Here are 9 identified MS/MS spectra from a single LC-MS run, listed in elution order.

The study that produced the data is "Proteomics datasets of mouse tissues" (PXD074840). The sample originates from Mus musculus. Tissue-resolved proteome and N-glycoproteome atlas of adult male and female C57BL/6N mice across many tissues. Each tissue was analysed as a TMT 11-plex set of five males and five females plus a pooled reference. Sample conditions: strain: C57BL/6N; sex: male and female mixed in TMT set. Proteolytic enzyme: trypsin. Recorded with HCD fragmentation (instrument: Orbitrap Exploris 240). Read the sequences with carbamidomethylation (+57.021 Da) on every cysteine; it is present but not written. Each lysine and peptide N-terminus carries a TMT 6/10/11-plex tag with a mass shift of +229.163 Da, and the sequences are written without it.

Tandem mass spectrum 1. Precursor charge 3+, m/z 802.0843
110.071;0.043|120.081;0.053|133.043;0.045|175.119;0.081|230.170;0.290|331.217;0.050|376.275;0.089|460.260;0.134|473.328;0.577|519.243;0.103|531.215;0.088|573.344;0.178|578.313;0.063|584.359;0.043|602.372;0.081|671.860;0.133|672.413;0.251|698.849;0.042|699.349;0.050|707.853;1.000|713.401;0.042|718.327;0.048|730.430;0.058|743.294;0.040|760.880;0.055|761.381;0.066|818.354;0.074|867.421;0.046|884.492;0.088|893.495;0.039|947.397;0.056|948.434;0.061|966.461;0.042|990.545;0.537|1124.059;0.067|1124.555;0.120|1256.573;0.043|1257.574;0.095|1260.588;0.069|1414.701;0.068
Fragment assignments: 230.170 [whole tag], 331.217 [b(1)+], 376.275 [y(1)+], 460.260 [b(2)+], 473.328 [y(2)+], 573.344 [b(3)+], 578.313 [b(8)++], 584.359 [y(3)-H2O+], 602.372 [y(3)+], 672.413 [b(4)+], 698.849 [b(11)-H2O++], 699.349 [b(11)-H2O++ iso1], 707.853 [b(11)++], 713.401 [y(4)-NH3+], 730.430 [y(4)+], 760.880 [y(11)++], 761.381 [y(11)++ iso1], 884.492 [b(6)+], 893.495 [y(5)+], 966.461 [b(15)++], 990.545 [y(6)+], 1414.701 [b(11)+]
Putative IDs:
* TEIVPDRDGSDPYQEPK, confident, 99%
Share of listed intensity explained: 75% | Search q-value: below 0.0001 | Stretches of unproven order: P5-D6, R7-D8, G9-D11

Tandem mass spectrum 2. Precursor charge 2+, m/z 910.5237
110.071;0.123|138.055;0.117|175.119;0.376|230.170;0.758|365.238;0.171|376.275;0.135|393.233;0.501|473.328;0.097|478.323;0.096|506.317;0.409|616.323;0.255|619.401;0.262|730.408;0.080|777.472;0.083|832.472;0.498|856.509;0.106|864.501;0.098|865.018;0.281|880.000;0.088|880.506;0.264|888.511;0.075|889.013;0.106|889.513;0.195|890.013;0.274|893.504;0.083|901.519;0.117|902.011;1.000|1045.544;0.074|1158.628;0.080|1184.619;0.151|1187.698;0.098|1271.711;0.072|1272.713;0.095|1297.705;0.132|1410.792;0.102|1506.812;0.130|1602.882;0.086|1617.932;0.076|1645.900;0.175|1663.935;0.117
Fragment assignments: 175.119 [y(1)+], 230.170 [whole tag], 365.238 [a(1)+], 393.233 [b(1)+], 478.323 [a(2)+], 506.317 [b(2)+], 616.323 [y(5)+], 619.401 [b(3)+], 777.472 [b(5)+], 864.501 [b(6)+], 901.519 [p-H2O++], 902.011 [p-NH3++], 1184.619 [y(11)-NH3+], 1187.698 [b(9)-NH3+], 1297.705 [y(12)-NH3+], 1410.792 [y(13)-NH3+]
Putative IDs:
* YLLGTSLARPCIAR, confident, 99%
Share of listed intensity explained: 57% | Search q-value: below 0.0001 | Stretches of unproven order: G4-T5, L7-R9, P10-A13

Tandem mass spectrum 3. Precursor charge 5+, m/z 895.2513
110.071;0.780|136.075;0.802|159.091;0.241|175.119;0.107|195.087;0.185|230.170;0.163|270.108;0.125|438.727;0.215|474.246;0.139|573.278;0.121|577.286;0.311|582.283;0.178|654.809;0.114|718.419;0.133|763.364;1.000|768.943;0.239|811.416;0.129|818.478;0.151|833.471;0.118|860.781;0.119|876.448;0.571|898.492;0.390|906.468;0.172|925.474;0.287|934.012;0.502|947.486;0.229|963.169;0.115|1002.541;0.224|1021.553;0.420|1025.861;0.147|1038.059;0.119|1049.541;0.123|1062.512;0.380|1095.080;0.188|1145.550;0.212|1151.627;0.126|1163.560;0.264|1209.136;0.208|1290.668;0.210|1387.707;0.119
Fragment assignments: 110.071 [imm H], 136.075 [imm Y], 159.091 [imm W], 175.119 [y(1)+], 195.087 [int. GH], 230.170 [whole tag], 577.286 [b(3)+], 718.419 [y(12)++], 763.364 [b(4)+], 768.943 [y(13)++], 811.416 [y(8)+], 818.478 [y(14)++], 860.781 [y(22)+++], 876.448 [b(5)+], 898.492 [y(15)++], 906.468 [y(23)+++], 925.474 [y(24)+++], 934.012 [y(16)++], 947.486 [b(6)+], 963.169 [y(25)+++], 1002.541 [y(17)++], 1021.553 [y(10)+], 1025.861 [y(27)+++], 1038.059 [y(18)++], 1049.541 [y(28)+++], 1062.512 [b(7)+], 1095.080 [y(19)++], 1145.550 [b(8)-H2O+], 1151.627 [y(20)++], 1163.560 [b(8)+], 1209.136 [y(21)++], 1290.668 [y(22)++], 1387.707 [y(24)++]
Putative IDs:
* EMSWIADTYASTIGHYDINAHACVTGKPISQGGIHGR, confident, 99%
Share of listed intensity explained: 90% | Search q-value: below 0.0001 | Stretches of unproven order: E1-S3, S11-T12, G26-K27, P28-I29, S30-G36

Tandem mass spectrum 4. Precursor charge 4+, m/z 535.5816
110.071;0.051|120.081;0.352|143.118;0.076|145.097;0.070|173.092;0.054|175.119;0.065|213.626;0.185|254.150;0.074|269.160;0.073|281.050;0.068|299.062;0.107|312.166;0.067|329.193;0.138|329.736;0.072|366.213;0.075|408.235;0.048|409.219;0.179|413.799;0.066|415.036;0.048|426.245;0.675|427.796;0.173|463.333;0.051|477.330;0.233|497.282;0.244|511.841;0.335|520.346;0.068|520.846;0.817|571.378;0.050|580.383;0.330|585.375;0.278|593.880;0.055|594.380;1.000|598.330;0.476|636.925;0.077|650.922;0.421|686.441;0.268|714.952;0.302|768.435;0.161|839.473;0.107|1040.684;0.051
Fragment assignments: 120.081 [imm F], 145.097 [int. TA-CO], 173.092 [int. TA], 175.119 [y(1)+], 213.626 [y(4)++], 312.166 [y(3)-NH3+], 329.193 [y(3)+], 329.736 [b(2)++], 408.235 [y(4)-H2O+], 409.219 [y(4)-NH3+], 426.245 [y(4)+], 427.796 [b(4)++], 477.330 [b(5)++], 497.282 [y(5)+], 511.841 [b(6)-H2O++], 520.846 [b(6)++], 585.375 [b(7)-H2O++], 594.380 [b(7)++], 598.330 [y(6)+], 650.922 [b(8)++], 686.441 [b(9)++], 714.952 [b(10)++], 768.435 [y(8)+], 839.473 [y(9)+], 1040.684 [b(6)+]
Putative IDs:
* AKPVVSFIAGITAPPGR, confident, 99%
Share of listed intensity explained: 84% | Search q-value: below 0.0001 | Stretches of unproven order: A1-K2, P3-V4, P15-G16

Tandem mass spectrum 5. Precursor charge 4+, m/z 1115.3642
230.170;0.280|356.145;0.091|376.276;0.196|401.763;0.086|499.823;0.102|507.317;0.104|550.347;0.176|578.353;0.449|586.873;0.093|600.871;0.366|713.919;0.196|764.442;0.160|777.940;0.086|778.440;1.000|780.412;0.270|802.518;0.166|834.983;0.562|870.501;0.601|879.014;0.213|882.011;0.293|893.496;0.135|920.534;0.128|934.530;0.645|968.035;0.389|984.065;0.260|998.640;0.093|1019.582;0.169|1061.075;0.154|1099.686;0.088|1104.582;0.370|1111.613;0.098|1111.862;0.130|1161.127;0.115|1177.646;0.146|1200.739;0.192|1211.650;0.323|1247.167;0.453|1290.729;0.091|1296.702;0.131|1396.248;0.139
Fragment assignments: 230.170 [whole tag], 356.145 [int. PEE], 376.276 [y(1)+], 401.763 [b(3)++], 499.823 [b(5)++], 507.317 [y(2)+], 550.347 [b(6)++], 578.353 [y(3)+], 600.871 [b(7)++], 713.919 [b(9)++], 778.440 [b(10)++], 780.412 [y(5)+], 802.518 [b(3)+], 834.983 [b(11)++], 870.501 [b(12)++], 882.011 [y(12)++], 893.496 [y(6)+], 934.530 [b(13)++], 968.035 [y(14)++], 984.065 [b(14)++], 998.640 [b(5)+], 1019.582 [b(15)++], 1099.686 [b(6)+], 1177.646 [y(9)+], 1200.739 [b(7)+], 1290.729 [y(10)+]
Putative IDs:
* QSKPVTTPEEIAQVATISANGDKDIGNIISDAMK, probable, 95%
Share of listed intensity explained: 73% | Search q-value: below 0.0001 | Stretches of unproven order: Q1-K3, P4-V5, P8-E9, T16-N20, G21-D22, K23-D24, G26-I28, S30-D31

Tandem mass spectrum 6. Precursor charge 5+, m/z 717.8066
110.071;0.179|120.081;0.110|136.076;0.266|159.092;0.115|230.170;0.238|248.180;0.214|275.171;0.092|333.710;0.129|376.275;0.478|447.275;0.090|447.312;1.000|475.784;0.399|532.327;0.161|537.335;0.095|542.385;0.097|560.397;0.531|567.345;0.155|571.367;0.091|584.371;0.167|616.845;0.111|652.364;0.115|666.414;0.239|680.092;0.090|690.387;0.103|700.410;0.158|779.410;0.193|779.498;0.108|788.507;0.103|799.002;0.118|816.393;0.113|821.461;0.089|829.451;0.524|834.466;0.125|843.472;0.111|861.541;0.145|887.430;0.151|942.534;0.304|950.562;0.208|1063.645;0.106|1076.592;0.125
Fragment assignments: 110.071 [imm H], 136.076 [imm Y], 230.170 [whole tag], 376.275 [y(1)+], 447.312 [y(2)+], 542.385 [int. ALK], 567.345 [y(3)-NH3+], 571.367 [b(3)+], 584.371 [y(3)+], 616.845 [y(9)++], 652.364 [y(10)++], 700.410 [b(4)+], 799.002 [b(10)++], 829.451 [b(5)+], 834.466 [y(5)+], 942.534 [b(6)+], 1076.592 [y(7)+]
Putative IDs:
* VLEEELLALKSPSAEDVAGVLESYHAK, probable, 90%
Share of listed intensity explained: 54% | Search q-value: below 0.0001 | Stretches of unproven order: V1-E3, L7-K10, S11-V17, G19-V20, L21-E22, S23-Y24

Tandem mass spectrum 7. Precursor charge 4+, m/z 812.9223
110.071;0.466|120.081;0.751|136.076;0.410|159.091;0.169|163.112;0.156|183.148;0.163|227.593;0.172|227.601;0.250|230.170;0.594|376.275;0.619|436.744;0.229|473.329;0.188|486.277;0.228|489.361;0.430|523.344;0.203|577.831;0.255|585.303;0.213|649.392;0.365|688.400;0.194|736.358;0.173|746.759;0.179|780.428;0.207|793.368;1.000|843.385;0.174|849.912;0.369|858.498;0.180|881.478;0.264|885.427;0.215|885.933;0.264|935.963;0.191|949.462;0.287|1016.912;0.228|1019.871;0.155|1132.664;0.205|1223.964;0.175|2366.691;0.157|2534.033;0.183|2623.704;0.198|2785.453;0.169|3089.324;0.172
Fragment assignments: 120.081 [imm F], 159.091 [imm W], 230.170 [whole tag], 376.275 [y(1)+], 489.361 [y(2)+], 585.303 [b(8)++], 649.392 [y(3)+], 780.428 [y(4)+], 793.368 [b(11)++], 849.912 [b(12)++], 881.478 [y(5)+], 885.427 [b(13)++], 885.933 [b(13)++ iso1], 949.462 [b(14)++]
Putative IDs:
* GREPEEIEWDDLAQLPFLTMCIK, probable, 90%
Share of listed intensity explained: 51% | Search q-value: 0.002 | Stretches of unproven order: G1-E8, W9-D11, L15-L18

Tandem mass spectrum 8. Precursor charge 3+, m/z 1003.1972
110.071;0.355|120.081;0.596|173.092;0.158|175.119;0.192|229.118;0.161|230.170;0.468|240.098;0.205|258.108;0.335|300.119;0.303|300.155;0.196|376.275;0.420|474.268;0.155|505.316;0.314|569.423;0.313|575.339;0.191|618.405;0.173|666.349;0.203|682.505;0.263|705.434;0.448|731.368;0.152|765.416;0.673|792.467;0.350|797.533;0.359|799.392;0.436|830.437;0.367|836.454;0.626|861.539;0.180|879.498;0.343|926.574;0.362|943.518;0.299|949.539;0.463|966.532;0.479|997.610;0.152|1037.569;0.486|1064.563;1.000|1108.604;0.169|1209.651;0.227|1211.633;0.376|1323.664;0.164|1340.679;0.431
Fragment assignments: 110.071 [imm H], 175.119 [y(1)+], 230.170 [whole tag], 300.155 [int. ALD], 474.268 [y(4)+], 569.423 [b(3)+], 682.505 [b(4)+], 731.368 [y(6)+], 797.533 [b(5)+], 830.437 [y(7)+], 926.574 [b(6)+], 943.518 [y(8)+], 997.610 [b(7)+], 1323.664 [y(11)+]
Putative IDs:
* ILLLDEATSALDAENEHLVQEALDR, probable, 90%
Share of listed intensity explained: 28% | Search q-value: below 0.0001 | Stretches of unproven order: I1-L3, T8-E14, N15-H17, Q20-E21, A22-D24
Likely co-fragmented peptide: LCYVALDFEQEMATAASSSSLEK (3+), giving 376.275 [y(1)+], 505.316 [y(2)+], 618.405 [y(3)+], 666.349 [b(3)+], 705.434 [y(4)+], 765.416 [b(4)+], 792.467 [y(5)+], 836.454 [b(5)+], 879.498 [y(6)+], 949.539 [b(6)+], 966.532 [y(7)+], 1037.569 [y(8)+], 1064.563 [b(7)+], 1108.604 [y(9)+], 1209.651 [y(10)+], 1211.633 [b(8)+], 1340.679 [b(9)+]

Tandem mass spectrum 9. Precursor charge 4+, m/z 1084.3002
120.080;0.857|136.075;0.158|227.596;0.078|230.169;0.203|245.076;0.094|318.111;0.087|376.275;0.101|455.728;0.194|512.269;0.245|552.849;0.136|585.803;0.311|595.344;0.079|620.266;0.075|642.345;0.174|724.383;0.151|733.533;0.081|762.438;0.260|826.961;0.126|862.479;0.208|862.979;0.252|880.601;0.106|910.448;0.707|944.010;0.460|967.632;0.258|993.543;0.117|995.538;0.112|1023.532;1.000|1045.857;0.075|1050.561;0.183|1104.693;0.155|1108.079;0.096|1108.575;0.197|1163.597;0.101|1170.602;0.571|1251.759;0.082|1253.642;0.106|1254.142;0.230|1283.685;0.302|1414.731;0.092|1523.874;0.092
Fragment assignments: 120.080 [imm F], 136.075 [imm Y], 230.169 [whole tag], 245.076 [int. DE], 318.111 [int. MAD], 376.275 [y(1)+], 552.849 [y(5)++], 595.344 [b(3)+], 724.383 [b(4)+], 733.533 [y(2)+], 762.438 [y(9)++], 826.961 [y(10)++], 862.479 [y(11)++], 862.979 [y(11)++ iso1], 880.601 [y(3)+], 910.448 [b(6)+], 944.010 [y(12)++], 967.632 [y(4)+], 993.543 [y(13)++], 995.538 [a(7)+], 1023.532 [b(7)+], 1050.561 [y(14)++], 1104.693 [y(5)+], 1108.079 [y(15)++], 1108.575 [y(15)++ iso1], 1163.597 [y(16)-NH3++], 1170.602 [b(8)+], 1251.759 [y(6)+], 1253.642 [y(17)++], 1254.142 [y(17)++ iso1], 1283.685 [b(9)+], 1414.731 [b(10)+], 1523.874 [y(9)+]
Putative IDs:
* FAFEEGLFLMADEVYQDNVYAEGSQFHSFKK, confident, 99%
Share of listed intensity explained: 87% | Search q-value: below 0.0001 | Stretches of unproven order: F1-F3, E5-G6, A11-V14, Y15-Q16, G23-Q25